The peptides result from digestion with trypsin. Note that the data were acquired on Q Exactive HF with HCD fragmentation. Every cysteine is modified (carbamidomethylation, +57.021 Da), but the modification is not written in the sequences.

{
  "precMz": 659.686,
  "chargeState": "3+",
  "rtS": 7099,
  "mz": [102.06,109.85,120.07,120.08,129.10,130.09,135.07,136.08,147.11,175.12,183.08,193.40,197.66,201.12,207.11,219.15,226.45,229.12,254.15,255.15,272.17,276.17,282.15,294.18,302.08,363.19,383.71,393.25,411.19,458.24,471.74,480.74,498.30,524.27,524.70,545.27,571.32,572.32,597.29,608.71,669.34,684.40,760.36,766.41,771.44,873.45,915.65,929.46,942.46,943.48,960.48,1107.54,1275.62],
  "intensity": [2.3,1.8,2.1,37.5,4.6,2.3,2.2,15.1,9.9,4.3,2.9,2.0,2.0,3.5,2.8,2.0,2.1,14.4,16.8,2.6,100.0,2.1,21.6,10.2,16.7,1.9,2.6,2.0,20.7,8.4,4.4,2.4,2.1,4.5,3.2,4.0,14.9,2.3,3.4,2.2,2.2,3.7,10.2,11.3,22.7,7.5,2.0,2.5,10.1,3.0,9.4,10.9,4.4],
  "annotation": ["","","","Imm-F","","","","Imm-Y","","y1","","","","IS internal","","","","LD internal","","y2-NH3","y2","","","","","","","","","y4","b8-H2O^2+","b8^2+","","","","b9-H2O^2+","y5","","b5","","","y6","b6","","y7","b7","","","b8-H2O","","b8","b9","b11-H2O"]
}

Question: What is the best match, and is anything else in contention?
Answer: RPLDDYISFVSLLADPR (confidence 99%)